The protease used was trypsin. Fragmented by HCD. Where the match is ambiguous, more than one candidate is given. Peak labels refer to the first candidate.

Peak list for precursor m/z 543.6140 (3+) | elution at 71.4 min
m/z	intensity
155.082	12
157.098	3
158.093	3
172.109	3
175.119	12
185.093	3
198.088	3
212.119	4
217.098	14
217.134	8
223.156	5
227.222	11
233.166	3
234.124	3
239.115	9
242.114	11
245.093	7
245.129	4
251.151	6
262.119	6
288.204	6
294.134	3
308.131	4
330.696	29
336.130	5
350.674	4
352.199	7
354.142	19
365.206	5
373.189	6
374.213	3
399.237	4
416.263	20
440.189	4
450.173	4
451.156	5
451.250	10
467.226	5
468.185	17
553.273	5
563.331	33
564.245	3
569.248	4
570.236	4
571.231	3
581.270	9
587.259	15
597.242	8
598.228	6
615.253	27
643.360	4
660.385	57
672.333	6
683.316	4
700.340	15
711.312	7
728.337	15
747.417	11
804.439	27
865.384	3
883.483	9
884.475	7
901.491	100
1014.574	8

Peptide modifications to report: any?
None to report.

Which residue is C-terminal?
Arginine (R)

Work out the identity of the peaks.
- y1 +R, 175.119
- y2 +I, 288.204
- y3 +Q, 416.263
- y4 +F, 563.331
- y5 +P, 660.385
- y5 2+, 330.696
- y6 +S, 747.417
- y6 2+, 374.213
- y7 +G, 804.439
- y8 +P, 901.491
- y8 2+, 451.250
- y9 +I, 1014.574
- b2 +FN, 262.119
- b5 +DTH, 615.253
- b5 2+, 308.131
- b6 +I, 728.337
- y1-NH3, 158.093
- y3-NH3, 399.237
- y5-NH3, 643.360
- y6-H2O 2+, 365.206
- y8-H2O, 883.483
- b2-NH3, 245.093
- b5-H2O, 597.242
- b5-NH3, 598.228
- b6-NH3, 711.312
- b8-NH3, 865.384
- a2, 234.124
- a5, 587.259
- a6, 700.340
- int PG, 155.082
- int SP-CO, 157.098
- int SP, 185.093
- int PF-CO, 217.134
- int HI-CO, 223.156
- int TH, 239.115
- int PGS, 242.114
- int PF, 245.129
- int HI, 251.151
- int DTH-H2O, 336.130
- int THI, 352.199
- int DTH, 354.142
- int PFQ, 373.189
- int DTHI, 467.226
- int NDTH, 468.185

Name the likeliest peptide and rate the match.
FNDTHIPGSPFQIR
Estimated confidence: 99%

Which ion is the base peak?
Ion: y8. m/z: 901.491. Corresponds to the last 8 residues (PGSPFQIR), charge 1+.

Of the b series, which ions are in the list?
b2, b5 and b6.